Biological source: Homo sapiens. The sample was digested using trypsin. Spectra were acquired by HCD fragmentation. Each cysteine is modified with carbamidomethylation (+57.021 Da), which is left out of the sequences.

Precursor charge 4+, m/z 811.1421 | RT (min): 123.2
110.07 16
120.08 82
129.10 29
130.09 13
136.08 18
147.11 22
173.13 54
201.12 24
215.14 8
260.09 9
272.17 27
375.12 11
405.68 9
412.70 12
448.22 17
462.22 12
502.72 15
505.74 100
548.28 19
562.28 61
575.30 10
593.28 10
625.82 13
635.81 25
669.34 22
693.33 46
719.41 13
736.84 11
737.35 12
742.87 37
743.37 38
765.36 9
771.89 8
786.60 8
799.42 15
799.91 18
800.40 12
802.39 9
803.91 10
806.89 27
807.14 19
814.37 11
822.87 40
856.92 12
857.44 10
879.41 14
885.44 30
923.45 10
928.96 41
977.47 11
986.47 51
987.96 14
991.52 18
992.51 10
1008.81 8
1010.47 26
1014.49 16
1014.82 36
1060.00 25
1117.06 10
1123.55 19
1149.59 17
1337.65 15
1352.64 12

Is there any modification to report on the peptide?
No, nothing to report.

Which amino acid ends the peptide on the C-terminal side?
That is lysine (K).

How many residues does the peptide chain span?
31 residues in total.

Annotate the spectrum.
y(1)	147.11
y(6)	719.41
y(9)	991.52
y(11)	1149.59
y(11)²⁺	575.30
y(12)²⁺	625.82
y(13)²⁺	669.34
y(14)²⁺	742.87
y(15)²⁺	799.42
y(16)²⁺	856.92
y(17)²⁺	885.44
y(18)²⁺	928.96
y(19)²⁺	986.47
y(20)²⁺	1060.00
b(2)	201.12
b(8)²⁺	412.70
b(9)²⁺	448.22
b(10)	1010.47
b(10)²⁺	505.74
b(11)	1123.55
b(11)²⁺	562.28
b(12)²⁺	635.81
b(13)²⁺	693.33
b(14)²⁺	736.84
b(15)²⁺	765.36
b(16)²⁺	822.87
b(17)²⁺	879.41
y(1)-H2O	129.10
y(1)-NH3	130.09
y(19)-H2O²⁺	977.47
b(19)-NH3²⁺	987.96
a(2)	173.13
prec-NH3⁴⁺	806.89
int. DSG	260.09
int. DSGD	375.12
imm(H)	110.07
imm(F)	120.08
b(14)²⁺ iso1	737.35
y(14)²⁺ iso1	743.37
prec-NH3⁴⁺ iso1	807.14

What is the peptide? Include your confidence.
SLGHSRGEADLFDSGDIFSTGTGSQSVERTK
Assignment confidence: 0.99
Other contenders: -